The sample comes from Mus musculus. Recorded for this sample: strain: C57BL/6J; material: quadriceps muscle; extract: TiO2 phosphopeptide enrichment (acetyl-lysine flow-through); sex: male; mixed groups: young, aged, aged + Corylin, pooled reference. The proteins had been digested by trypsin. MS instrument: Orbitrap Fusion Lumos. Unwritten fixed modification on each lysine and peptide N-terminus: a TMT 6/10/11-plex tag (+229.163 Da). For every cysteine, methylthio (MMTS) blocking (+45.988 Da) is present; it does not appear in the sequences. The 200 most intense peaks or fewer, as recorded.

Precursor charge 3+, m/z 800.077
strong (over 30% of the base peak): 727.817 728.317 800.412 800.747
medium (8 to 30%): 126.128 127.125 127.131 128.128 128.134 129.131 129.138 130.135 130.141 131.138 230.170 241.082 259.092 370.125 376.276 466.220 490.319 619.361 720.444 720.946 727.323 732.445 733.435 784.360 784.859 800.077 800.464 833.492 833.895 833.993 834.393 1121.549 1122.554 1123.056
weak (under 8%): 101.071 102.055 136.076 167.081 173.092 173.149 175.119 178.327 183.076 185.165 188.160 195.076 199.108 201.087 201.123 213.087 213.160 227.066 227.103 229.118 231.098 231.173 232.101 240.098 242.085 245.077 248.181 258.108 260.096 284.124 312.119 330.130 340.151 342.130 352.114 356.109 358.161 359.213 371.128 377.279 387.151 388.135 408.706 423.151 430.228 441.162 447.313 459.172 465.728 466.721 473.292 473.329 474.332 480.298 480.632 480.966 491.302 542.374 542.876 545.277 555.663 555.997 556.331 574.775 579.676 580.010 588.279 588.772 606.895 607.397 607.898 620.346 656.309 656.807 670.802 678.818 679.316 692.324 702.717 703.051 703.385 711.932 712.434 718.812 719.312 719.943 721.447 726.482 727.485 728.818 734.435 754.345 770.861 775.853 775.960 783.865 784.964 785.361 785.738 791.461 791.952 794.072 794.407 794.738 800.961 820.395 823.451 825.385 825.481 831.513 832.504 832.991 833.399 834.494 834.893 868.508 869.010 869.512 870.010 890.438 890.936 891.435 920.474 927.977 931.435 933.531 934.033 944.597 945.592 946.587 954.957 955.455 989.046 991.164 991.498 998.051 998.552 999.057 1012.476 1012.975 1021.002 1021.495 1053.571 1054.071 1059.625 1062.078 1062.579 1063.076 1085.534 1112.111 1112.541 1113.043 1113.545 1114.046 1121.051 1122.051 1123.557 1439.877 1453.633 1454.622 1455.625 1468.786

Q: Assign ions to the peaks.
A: y(1) 376.276 | y(2) 490.319 | y(3) 619.361 | y(4) 732.445 | y(5) 831.513 | y(6) 944.597 | y(7) 1059.625 | b(1) 359.213 | b(3) 545.277 | b(5)++ 408.706 | b(6) 931.435 | b(6)++ 466.220 | b(9)++ 588.772 | b(11) 1454.622 | b(11)++ 727.817 | b(12)++ 784.360 | b(13)++ 833.895 | b(14)++ 890.438 | b(15)++ 954.957 | y(2)-NH3 473.292 | b(11)-H2O++ 718.812 | b(13)-NH3++ 825.385 | prec-H2O+++ 794.072 | prec-NH3+++ 794.407 | prec+++ 800.077 | imm E 102.055 | imm Y 136.076 | tag ion 230.170 | reporter 126.128 | reporter 127.125 | reporter 127.131 | reporter 128.128 | reporter 128.134 | reporter 129.131 | reporter 129.138 | reporter 130.135 | reporter 130.141 | reporter 131.138 | tag ion iso1 231.173 | y(1) iso1 377.279 | b(6)++ iso1 466.721 | b(11)-H2O++ iso1 719.312 | b(11)++ iso1 728.317 | b(11)++ iso2 728.818 | b(12)++ iso1 784.859 | b(12)++ iso2 785.361 | prec-NH3+++ iso1 794.738 | b(13)++ iso1 834.393 | b(13)++ iso2 834.893 | b(14)++ iso1 890.936 | b(14)++ iso2 891.435 | b(15)++ iso1 955.455 | b(11) iso1 1455.625

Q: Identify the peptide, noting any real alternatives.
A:
1) EADRN(+0.98)DSGTYDLVLENK 99%

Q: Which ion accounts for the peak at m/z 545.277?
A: m/z 545.277 corresponds to b(3), i.e. the first 3 residues (EAD), charge 1+.

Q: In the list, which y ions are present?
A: y1, y2, y3, y4, y5, y6 and y7.

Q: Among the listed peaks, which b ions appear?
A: b1, b3, b5, b6, b9, b11, b12, b13, b14 and b15.